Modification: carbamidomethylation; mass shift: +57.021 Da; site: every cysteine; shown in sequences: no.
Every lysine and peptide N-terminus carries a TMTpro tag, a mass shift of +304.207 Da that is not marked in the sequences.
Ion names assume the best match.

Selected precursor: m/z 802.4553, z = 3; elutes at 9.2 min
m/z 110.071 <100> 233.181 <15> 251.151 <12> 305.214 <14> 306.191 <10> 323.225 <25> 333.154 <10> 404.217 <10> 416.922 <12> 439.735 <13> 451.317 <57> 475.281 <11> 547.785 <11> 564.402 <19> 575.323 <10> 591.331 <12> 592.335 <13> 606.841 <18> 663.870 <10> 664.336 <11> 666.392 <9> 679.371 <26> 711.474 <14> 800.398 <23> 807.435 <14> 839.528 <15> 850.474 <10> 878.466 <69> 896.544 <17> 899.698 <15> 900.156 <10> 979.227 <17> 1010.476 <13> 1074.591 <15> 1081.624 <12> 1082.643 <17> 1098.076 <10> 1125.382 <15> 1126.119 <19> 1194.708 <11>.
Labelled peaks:
110.071: Imm-H
251.151: internal HL
305.214: cleaved tag
333.154: internal GQF
451.317: y1
475.281: b2-H2O
564.402: y2
666.392: y9 2+
679.371: b3
711.474: y3
807.435: b5
839.528: y4
850.474: a6
878.466: b6
896.544: y5
1074.591: b8
1081.624: y7
1194.708: y8
Suggested sequence: TSWAGAPVHLGQGQFLK - 99%
Molecular formula: C99[13C]14H175N25[15N]4O28; Precursor mass error: -3.0 ppm; Protein's organism: Homo sapiens; Measured neutral mass: 2404.344 Da; Stretches of unproven order: T1-W3, A4-G5, P7-V8, G11-Q12

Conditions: This sample is of Homo sapiens origin. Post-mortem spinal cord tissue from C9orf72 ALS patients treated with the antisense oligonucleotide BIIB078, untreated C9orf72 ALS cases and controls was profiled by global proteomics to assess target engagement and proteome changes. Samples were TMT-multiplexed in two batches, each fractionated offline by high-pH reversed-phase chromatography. Digestion was done with trypsin. Acquisition details: instrument Orbitrap Astral, fragmentation HCD.